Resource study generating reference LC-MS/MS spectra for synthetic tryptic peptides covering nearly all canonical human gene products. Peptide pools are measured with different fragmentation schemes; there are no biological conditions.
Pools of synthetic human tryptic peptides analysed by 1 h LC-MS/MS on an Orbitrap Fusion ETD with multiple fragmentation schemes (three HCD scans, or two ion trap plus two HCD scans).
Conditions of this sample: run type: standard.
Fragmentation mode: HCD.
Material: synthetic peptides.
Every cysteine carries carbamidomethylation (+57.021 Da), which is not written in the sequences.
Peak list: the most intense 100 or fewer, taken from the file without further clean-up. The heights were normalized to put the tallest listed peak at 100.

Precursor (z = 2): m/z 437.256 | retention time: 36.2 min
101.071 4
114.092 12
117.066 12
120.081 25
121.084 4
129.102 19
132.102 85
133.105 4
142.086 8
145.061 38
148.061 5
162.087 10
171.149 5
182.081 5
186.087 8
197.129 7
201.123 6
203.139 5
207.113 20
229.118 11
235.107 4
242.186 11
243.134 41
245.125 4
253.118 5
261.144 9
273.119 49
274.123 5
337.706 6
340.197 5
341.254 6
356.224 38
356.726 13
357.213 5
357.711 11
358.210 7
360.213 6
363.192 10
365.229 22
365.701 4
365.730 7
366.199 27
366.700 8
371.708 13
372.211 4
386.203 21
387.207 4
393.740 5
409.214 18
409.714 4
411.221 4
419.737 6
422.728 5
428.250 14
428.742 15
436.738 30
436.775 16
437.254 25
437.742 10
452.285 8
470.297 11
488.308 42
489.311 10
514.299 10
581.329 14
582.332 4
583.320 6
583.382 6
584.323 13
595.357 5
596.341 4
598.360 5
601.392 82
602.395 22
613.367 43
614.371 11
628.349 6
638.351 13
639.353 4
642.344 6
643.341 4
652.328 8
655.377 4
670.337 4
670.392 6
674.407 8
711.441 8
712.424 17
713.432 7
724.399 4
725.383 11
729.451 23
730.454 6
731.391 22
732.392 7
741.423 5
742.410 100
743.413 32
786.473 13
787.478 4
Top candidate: SGQLKVEL
Posterior probability: 99%
Alternative assignments: nothing close
Matched intensity: 70% | Cleavages seen: 7 of 7 | Precursor neutral mass: 872.497 Da | Residues whose order the peaks leave open: none
Annotated peaks: 101.071 [imm Q]; 114.092 [y1-18]; 117.066 [a2]; 132.102 [y1]; 133.105 [y1 iso1]; 145.061 [b2]; 186.087 [GQ internal]; 201.123 [VE-28 internal]; 229.118 [VE internal]; 242.186 [LK internal]; 243.134 [y2-18]; 245.125 [a3]; 261.144 [y2]; 273.119 [b3]; 274.123 [b3 iso1]; 341.254 [LKV internal]; 356.224 [y6-18^2+]; 356.726 [y6-18^2+ iso1]; 357.213 [KVE internal]; 358.210 [a4]; 360.213 [y3]; 363.192 [b7-17^2+]; 365.229 [y6^2+]; 365.730 [y6^2+ iso1]; 371.708 [b7^2+]; 372.211 [b7^2+ iso1]; 386.203 [b4]; 387.207 [b4 iso1]; 393.740 [y7^2+]; 428.250 [precursor-18^2+]; 428.742 [precursor-17^2+]; 437.254 [precursor^2+]; 470.297 [y4-18]; 488.308 [y4]; 489.311 [y4 iso1]; 514.299 [b5]; 583.382 [y5-18]; 595.357 [b6-18]; 596.341 [b6-17]; 601.392 [y5]; 602.395 [y5 iso1]; 613.367 [b6]; 614.371 [b6 iso1]; 711.441 [y6-18]; 712.424 [y6-17]; 713.432 [y6-17 iso1]; 724.399 [b7-18]; 725.383 [b7-17]; 729.451 [y6]; 730.454 [y6 iso1]; 742.410 [b7]; 743.413 [b7 iso1]; 786.473 [y7]; 787.478 [y7 iso1]